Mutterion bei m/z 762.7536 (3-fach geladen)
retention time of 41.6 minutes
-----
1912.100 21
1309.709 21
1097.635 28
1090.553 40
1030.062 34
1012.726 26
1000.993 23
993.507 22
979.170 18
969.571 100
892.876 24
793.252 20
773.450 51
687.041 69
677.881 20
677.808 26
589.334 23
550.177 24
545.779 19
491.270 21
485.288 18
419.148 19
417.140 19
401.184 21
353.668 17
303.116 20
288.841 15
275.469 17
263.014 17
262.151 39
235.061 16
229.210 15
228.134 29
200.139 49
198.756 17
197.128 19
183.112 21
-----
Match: NLPPALEKNPDGAPVALVIDSR (90%)
PTMs: none | Matched intensity: 46% | Precursor neutral mass: 2285.239 Da | Order taken from the database: N1-L2, P3-N9, P10-D11, G12-A13, P14-V15, A16-L17, V18-D20, S21-R22
Identified fragments: 262.151 -> y2; 589.334 -> y5; 773.450 -> y7; 969.571 -> y9; 485.288 -> y9^2; 1097.635 -> y11; 1309.709 -> y13; 1030.062 -> y20^2; 687.041 -> y20^3; 228.134 -> b2; 200.139 -> a2

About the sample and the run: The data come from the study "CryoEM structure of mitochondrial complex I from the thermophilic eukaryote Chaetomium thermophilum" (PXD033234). The sample originates from Thermochaetoides thermophila. The proteins had been digested by trypsin. Which instrument and fragmentation? Orbitrap Fusion Lumos and HCD.